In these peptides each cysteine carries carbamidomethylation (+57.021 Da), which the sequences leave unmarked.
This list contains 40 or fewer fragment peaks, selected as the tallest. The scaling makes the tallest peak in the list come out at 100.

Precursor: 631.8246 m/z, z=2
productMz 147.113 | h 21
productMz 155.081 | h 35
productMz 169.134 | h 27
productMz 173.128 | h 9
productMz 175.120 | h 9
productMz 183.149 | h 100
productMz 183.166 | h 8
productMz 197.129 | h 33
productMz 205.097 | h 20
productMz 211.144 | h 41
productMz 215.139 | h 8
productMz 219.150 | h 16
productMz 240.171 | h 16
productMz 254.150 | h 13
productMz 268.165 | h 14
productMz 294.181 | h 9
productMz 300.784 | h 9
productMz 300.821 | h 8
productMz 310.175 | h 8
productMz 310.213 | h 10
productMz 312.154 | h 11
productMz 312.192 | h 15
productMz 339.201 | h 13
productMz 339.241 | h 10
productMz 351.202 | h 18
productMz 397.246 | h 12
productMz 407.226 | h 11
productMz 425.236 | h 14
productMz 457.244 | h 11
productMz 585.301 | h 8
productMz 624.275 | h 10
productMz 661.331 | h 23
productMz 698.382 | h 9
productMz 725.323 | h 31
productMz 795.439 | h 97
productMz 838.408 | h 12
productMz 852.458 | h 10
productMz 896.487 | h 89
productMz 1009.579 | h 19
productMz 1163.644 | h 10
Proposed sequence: [Gln->pyro-Glu]-QLSLLTTM[Oxidation]SNR (99%)
PTMs: cyclisation to pyroglutamate on the N-terminus and oxidation on M8
Formula: C52H91N15O19S
Error: +0.8 ppm
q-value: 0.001
Protein: Vitamin D-binding protein (Gc, A0A8I5ZW66)
Position in protein: 202-212
Precursor neutral mass: 1261.635 Da
Residues whose order the peaks leave open: Q1-S3, T7-N10
Peak assignments:
175.120  y1
624.275  y5
725.323  y6
838.408  y7
312.154  b3
425.236  b4
407.226  b4-H2O
197.129  a2
397.246  a4
Apparently also in the isolation window: VGPITPLQFYK [z=2] - y1 147.113, b3 254.150, y2 310.175, y3 457.244, y4 585.301, y5 698.382, y6 795.439, y7 896.487, y10 1163.644

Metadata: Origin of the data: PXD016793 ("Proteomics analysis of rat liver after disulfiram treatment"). Derived from Rattus norvegicus. Conditions of this sample: strain: Sprague-Dawley; material: liver; treatment: none (standard diet alone); dose: 0 mg/kg body weight; medium: standard diet; time: 12 weeks. Protease for the digest: trypsin. Precursors were fragmented using HCD; instrument: Q Exactive.